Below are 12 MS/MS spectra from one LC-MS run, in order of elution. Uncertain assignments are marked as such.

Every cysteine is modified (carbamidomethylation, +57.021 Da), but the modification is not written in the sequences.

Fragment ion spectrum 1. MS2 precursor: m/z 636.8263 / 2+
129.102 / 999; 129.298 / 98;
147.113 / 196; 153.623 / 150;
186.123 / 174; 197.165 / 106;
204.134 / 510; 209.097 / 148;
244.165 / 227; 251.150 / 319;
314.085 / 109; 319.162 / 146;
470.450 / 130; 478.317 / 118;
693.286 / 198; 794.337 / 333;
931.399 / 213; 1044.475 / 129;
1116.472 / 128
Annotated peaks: {"y1-H2O": 129.102, "y1": 147.113, "y2-H2O": 186.123, "y2": 204.134, "int(LH)": 251.150, "y3": 319.162, "b4": 478.317, "y7": 693.286, "y8": 794.337, "y9": 931.399, "y10": 1044.475}
Hits:
  KVLHTGEMGDGK isolated at M+1	99%
Theoretical neutral mass: 1270.6340 Da

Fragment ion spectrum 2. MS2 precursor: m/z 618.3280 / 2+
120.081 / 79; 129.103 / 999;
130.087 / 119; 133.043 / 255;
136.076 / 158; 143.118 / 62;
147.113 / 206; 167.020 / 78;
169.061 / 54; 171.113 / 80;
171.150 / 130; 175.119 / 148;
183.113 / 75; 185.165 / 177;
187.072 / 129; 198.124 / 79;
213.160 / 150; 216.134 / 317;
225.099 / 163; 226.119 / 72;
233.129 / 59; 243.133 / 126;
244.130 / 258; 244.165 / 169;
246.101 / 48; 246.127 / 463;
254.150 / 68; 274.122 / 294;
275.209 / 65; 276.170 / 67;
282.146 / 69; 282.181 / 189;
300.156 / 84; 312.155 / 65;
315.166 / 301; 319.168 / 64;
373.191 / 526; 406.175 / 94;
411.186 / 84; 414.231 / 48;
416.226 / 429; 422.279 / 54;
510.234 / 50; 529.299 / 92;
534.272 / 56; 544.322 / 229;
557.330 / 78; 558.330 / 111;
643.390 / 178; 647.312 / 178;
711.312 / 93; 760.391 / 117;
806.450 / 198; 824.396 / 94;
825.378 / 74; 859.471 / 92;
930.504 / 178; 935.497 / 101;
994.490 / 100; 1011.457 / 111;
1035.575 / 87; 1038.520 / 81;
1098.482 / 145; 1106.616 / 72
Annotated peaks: {"imm. Y": 136.076, "b2-H2O": 169.061, "y1": 175.119, "b2": 187.072, "b3-H2O": 282.146, "b3": 300.156, "b4-H2O": 411.186, "y4": 416.226, "y5": 544.322, "y6": 643.390, "y7": 806.450, "y8": 935.497}
Hits:
  EGLEYVKPGSR isolated at M+1	99%
Theoretical neutral mass: 1233.6354 Da

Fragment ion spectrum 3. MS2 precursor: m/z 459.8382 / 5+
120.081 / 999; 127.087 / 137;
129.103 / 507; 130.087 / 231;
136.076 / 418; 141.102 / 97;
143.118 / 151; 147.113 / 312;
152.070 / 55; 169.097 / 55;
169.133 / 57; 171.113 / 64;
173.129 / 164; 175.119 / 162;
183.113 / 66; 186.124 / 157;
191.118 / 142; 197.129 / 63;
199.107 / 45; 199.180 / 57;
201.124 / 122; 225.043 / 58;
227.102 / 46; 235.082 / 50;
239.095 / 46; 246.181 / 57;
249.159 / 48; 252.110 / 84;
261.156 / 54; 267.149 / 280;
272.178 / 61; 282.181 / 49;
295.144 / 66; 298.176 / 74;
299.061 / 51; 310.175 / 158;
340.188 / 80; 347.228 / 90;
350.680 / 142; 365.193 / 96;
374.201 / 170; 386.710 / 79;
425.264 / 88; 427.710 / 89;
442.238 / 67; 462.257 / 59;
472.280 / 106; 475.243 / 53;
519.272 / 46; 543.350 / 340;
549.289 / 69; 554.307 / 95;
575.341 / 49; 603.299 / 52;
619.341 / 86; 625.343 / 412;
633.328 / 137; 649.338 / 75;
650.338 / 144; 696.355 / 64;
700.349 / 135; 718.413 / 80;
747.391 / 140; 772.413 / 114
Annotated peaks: {"y1-H2O": 129.103, "y1-NH3": 130.087, "imm. Y": 136.076, "y1": 147.113, "a2": 186.124, "y2": 310.175, "y6": 696.355}
Hits:
  NVLNHIQKEEQQHGESIYK isolated at M+1	55%

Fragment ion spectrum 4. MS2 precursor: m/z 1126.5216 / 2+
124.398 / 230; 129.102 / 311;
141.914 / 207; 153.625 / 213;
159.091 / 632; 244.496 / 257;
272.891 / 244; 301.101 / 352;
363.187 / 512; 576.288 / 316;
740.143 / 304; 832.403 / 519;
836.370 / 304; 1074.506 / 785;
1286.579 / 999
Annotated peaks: {"y1-H2O": 129.102, "imm. W": 159.091, "y3": 363.187, "y8": 832.403, "y12": 1074.506, "y14": 1286.579}
Hits:
  IFWENM(+15.99)KPN(+0.98)GGGAPSGEVSEK isolated at M+1	80%

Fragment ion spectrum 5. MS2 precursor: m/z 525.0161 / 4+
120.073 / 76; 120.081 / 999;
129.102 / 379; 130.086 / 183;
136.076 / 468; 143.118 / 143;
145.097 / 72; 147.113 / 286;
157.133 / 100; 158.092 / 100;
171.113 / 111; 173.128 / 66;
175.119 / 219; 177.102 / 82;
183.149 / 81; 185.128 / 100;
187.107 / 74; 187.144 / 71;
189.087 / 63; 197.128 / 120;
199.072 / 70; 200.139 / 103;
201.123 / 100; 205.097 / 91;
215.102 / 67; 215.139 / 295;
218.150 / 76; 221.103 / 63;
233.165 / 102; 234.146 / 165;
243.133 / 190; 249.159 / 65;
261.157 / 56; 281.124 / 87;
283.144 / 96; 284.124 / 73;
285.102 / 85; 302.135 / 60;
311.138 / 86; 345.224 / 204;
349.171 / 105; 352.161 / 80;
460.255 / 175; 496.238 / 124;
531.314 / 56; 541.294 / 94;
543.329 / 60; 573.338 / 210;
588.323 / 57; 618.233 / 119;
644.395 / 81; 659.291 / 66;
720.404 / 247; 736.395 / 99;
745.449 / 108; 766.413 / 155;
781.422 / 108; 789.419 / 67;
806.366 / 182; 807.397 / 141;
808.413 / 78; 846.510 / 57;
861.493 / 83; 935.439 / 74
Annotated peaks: {"imm. F": 120.081, "y1-H2O": 129.102, "y1-NH3": 130.086, "imm. Y": 136.076, "y1": 147.113, "y2-H2O": 200.139, "y2-NH3": 201.123, "y2": 218.150, "b2-CH4SO": 221.103, "b2": 285.102, "y9^2": 541.294, "b5": 618.233, "y7": 861.493}
Hits:
  M(+15.99)HFGELGNLGYLRPNYAK isolated at M+1	90%
Theoretical neutral mass: 2095.0309 Da

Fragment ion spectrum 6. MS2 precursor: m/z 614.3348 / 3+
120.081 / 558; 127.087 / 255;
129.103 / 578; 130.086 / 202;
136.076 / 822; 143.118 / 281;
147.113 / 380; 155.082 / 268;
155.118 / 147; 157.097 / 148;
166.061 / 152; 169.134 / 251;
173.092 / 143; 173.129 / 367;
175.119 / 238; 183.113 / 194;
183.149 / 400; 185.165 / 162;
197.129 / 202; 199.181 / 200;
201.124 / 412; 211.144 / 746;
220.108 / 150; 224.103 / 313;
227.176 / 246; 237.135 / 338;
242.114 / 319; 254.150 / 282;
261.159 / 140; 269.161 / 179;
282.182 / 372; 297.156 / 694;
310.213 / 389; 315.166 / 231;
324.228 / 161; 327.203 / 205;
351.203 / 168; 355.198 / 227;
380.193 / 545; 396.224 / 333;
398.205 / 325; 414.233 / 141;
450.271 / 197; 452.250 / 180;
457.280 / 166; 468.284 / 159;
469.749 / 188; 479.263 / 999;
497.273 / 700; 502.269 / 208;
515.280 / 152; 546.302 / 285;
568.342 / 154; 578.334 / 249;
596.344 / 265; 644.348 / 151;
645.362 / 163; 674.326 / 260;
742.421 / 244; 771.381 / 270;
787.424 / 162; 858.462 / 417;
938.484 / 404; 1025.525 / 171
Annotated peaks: {"a2": 127.087, "y1-H2O": 129.103, "y1-NH3": 130.086, "imm. Y": 136.076, "y1": 147.113, "b2": 155.082, "b3-H2O": 224.103, "b3": 242.114, "a4": 327.203, "b4": 355.198, "b5-H2O": 450.271, "b5": 468.284, "y8^2": 469.749, "y8": 938.484, "y9": 1025.525}
Hits:
  GPSLIIAYSPCINHGIK isolated at M+1	90%
Theoretical neutral mass: 1838.9713 Da

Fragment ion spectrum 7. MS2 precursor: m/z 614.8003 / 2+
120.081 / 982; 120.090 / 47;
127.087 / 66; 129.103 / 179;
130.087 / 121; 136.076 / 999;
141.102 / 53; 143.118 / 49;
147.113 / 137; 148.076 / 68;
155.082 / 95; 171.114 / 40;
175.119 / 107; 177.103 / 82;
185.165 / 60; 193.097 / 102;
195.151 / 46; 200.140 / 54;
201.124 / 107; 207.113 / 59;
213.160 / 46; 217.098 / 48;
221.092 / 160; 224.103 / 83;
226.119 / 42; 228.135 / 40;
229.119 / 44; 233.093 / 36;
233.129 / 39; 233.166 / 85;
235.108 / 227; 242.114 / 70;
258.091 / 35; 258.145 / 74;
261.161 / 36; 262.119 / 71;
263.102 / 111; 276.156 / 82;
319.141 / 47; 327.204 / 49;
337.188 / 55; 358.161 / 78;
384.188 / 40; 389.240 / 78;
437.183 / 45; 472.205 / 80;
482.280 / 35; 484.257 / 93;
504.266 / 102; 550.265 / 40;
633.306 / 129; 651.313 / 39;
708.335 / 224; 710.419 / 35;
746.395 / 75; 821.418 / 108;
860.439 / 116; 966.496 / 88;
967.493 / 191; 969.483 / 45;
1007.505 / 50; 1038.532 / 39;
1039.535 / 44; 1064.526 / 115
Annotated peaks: {"imm. F": 120.081, "y1-H2O": 129.103, "y1-NH3": 130.087, "imm. Y": 136.076, "y1": 147.113, "a2": 193.097, "int(NI-CO)": 200.140, "int(DI-CO)": 201.124, "b2": 221.092, "int(NI)": 228.135, "int(DI)": 229.119, "y2-H2O": 258.145, "int(FN)": 262.119, "y2": 276.156, "int(GFN)": 319.141, "int(IED)": 358.161, "y3": 389.240, "int(NIED)": 472.205, "y4": 504.266, "y5": 633.306, "y6": 746.395, "y7": 860.439, "y8": 1007.505, "y9": 1064.526}
Hits:
  YGFNIEDIEK isolated at M+1	99%
Theoretical neutral mass: 1226.5819 Da

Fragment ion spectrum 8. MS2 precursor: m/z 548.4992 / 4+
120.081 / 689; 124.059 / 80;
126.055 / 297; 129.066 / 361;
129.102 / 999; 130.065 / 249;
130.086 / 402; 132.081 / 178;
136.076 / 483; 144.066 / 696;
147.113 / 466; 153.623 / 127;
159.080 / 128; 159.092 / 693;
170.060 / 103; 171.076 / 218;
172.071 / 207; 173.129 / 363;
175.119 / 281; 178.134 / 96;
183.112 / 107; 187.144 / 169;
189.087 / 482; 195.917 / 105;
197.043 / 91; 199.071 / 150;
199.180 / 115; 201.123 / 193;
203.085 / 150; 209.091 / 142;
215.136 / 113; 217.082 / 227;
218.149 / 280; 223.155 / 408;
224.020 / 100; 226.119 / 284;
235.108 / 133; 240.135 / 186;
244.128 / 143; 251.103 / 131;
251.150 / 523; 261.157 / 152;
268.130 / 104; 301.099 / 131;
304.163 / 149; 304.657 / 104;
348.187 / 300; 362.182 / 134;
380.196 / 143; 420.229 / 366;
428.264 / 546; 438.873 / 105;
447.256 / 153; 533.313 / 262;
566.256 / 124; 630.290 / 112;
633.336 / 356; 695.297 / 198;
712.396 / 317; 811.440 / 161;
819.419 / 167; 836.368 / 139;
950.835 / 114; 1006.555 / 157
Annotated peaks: {"y1-H2O": 129.102, "y1-NH3": 130.086, "imm. Y": 136.076, "y1": 147.113, "imm. W": 159.092, "a2": 189.087, "b2-H2O": 199.071, "b2": 217.082, "y2-NH3": 244.128, "y2": 261.157, "y3": 348.187, "int(EHL-H2O)": 362.182, "int(EHL)": 380.196, "y4": 447.256, "y5": 633.336, "y6": 819.419}
Hits:
  DTTDYEHLQHMWWVSNK isolated at M+1	90%
Theoretical neutral mass: 2188.9636 Da

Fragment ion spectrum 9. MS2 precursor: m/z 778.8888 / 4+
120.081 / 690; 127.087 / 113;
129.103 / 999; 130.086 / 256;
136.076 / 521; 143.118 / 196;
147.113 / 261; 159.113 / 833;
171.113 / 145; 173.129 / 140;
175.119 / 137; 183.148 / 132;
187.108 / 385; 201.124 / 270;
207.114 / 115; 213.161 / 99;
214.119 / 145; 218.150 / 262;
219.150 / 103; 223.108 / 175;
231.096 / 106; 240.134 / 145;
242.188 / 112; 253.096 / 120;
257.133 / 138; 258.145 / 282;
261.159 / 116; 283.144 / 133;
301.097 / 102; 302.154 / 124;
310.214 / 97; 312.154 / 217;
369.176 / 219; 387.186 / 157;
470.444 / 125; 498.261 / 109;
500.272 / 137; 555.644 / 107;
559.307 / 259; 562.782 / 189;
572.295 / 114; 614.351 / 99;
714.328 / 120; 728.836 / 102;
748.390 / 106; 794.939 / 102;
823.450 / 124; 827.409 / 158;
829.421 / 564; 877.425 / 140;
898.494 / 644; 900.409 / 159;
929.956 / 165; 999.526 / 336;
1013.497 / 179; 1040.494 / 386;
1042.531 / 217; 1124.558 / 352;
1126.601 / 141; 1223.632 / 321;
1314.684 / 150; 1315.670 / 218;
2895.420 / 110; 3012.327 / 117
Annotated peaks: {"y1-H2O": 129.103, "y1-NH3": 130.086, "imm. Y": 136.076, "y1": 147.113, "y3^2": 159.113, "b2": 187.108, "y2-NH3": 201.124, "y2": 218.150, "b3-H2O": 240.134, "b3": 258.145, "b14^2": 748.390, "y7": 823.450, "y16-H2O^2": 877.425, "b8": 900.409, "y17^2": 929.956, "b9": 1013.497, "b10": 1126.601, "b26": 2895.420}
Hits:
  SVAYIDHNILQSGPENADDHLYIQ(+0.98)TVAK	60%
  SVAYIDHNILQSGPEN(+0.98)ADDHLYIQTVAK	15%
  SVAYIDHNILQSGPENADDHLYIQTVAK isolated at M+1	5%

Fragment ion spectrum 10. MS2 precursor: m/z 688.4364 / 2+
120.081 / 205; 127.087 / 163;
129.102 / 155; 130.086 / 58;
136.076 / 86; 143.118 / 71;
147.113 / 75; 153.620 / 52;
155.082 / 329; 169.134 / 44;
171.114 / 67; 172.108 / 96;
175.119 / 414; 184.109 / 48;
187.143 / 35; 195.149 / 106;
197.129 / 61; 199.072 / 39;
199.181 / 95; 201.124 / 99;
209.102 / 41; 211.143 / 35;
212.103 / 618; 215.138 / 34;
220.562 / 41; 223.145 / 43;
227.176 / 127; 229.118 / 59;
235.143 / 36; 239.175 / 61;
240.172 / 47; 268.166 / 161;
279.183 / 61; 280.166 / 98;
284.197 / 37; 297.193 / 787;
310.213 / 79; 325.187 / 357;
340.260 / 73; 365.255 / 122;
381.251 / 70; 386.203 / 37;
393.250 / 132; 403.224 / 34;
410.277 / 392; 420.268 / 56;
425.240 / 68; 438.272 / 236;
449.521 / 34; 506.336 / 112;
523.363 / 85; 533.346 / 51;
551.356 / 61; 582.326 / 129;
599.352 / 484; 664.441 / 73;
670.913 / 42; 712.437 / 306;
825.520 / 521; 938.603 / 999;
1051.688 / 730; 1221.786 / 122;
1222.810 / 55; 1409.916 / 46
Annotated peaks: none made
Hits: none found

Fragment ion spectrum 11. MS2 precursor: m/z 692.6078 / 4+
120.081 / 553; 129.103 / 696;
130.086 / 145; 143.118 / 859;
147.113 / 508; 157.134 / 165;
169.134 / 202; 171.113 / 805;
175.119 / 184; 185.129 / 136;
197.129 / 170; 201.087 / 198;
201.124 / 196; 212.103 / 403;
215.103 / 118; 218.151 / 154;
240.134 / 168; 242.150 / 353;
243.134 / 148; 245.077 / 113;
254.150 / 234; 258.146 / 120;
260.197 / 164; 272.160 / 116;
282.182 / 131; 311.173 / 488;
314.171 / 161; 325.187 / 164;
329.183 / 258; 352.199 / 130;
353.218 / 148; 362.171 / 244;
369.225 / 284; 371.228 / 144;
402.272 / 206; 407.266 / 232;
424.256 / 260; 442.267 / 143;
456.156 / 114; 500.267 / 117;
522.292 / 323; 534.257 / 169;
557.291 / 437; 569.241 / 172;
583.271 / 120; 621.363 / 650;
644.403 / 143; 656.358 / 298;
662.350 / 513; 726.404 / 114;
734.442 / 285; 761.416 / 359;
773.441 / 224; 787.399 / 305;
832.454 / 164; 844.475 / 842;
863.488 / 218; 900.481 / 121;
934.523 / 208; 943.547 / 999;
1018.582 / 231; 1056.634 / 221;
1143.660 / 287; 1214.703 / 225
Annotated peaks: {"imm. F": 120.081, "y1-H2O": 129.103, "y1-NH3": 130.086, "y1": 147.113, "y2": 260.197, "int(ELA)": 314.171, "int(VDF)": 362.171, "y3": 407.266, "y4": 522.292, "y5": 621.363, "b6": 662.350, "y6": 734.442, "b7": 761.416, "b8": 832.454, "y7": 863.488, "y8": 934.523}
Hits:
  KVTFADVAGADEEKEELAEIVDFLK isolated at M+1	90%
Theoretical neutral mass: 2765.4011 Da

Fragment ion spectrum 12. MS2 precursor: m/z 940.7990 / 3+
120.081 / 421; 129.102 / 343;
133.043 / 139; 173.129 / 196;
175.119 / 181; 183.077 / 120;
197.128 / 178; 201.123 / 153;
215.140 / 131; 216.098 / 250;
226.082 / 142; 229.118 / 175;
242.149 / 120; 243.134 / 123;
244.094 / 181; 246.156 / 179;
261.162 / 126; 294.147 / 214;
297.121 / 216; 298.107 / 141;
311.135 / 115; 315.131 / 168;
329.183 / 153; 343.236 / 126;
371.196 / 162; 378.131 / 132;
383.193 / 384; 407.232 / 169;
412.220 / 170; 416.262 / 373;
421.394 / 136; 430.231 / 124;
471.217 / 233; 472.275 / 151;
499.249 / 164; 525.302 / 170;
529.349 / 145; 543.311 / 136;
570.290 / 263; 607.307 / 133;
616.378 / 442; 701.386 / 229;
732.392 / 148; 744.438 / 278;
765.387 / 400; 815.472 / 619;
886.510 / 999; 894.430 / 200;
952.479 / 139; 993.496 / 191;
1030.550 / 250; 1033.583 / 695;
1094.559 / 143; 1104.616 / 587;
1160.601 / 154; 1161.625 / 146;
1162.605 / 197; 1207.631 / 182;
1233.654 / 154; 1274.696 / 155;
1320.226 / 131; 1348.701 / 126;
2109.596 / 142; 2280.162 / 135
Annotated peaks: {"y1-H2O": 129.102, "imm. C(cam)": 133.043, "y2": 294.147, "y3-CH4SO": 343.236, "b4": 371.196, "y7^2": 383.193, "y3": 407.232, "y4-CH4SO": 472.275, "b6": 499.249, "y5": 607.307, "y7-CH4SO": 701.386, "y7": 765.387, "y8": 894.430, "y9": 993.496, "y10-CH4SO": 1030.550, "y10": 1094.559, "y11": 1207.631}
Hits:
  AVEAGAPDGLIQCMSILTVEGTAELM(+15.99)K	90%
Theoretical neutral mass: 2819.3755 Da
Mass error: -0.1 ppm
Cleavage: one end was not made by the enzyme

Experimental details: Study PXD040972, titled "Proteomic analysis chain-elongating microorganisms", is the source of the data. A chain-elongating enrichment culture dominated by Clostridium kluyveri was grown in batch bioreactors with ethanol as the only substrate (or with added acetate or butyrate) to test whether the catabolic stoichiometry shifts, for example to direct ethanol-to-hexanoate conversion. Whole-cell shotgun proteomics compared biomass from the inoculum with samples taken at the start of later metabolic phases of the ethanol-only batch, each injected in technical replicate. The sample: organism: Clostridium kluyveri-dominated enrichment culture; material: cell pellet; medium: mineral medium. Digestion: trypsin. Spectra were recorded on Q Exactive using HCD fragmentation.